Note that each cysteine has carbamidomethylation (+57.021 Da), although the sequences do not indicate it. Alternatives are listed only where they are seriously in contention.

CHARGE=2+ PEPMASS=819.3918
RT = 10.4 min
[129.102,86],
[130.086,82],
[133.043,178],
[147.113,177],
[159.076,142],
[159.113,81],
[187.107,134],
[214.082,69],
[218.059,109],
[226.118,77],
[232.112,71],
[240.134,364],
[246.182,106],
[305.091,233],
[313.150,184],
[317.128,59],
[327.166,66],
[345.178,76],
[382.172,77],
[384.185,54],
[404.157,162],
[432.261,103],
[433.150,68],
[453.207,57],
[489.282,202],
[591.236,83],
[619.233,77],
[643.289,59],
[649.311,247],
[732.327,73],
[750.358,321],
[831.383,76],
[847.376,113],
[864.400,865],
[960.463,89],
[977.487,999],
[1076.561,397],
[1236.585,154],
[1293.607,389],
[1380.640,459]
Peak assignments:
m/z 977.49: y8
m/z 864.40: y7
m/z 1380.64: y12
m/z 1076.56: y9
m/z 1293.61: y11
m/z 240.13: b3-H2O
m/z 750.36: y6
m/z 649.31: y5
m/z 305.09: int. SGC
m/z 489.28: y4
m/z 133.04: C(cam) immonium
m/z 147.11: y1
m/z 404.16: int. VSGC
m/z 1236.59: y10
m/z 159.08: b2
m/z 187.11: int. SV
m/z 847.38: y7-NH3
m/z 218.06: int. GC
m/z 246.18: y2
m/z 432.26: y3
m/z 960.46: y8-NH3
m/z 129.10: y1-H2O
m/z 130.09: y1-NH3
m/z 159.11: int. SV-CO
m/z 345.18: b4
m/z 433.15: int. NTCG
m/z 327.17: b4-H2O
m/z 317.13: int. GCV
m/z 643.29: b7-H2O
m/z 384.19: b5-H2O
Best candidate: ASVSGCVINTCGWVK
Confidence in the match: 99%
Modified residues: only the fixed ones
Chemical formula: C69H112N20O22S2
Monoisotopic mass: 1636.7701 Da
Bond coverage: 13 of 14
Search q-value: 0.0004
Residues whose order the peaks leave open: A1-S2

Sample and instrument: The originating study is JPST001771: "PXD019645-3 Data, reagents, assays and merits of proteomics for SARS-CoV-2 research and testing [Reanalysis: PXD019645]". Sample details: material: cells. Proteins were cut into peptides with trypsin. Data acquired on Orbitrap Fusion Lumos.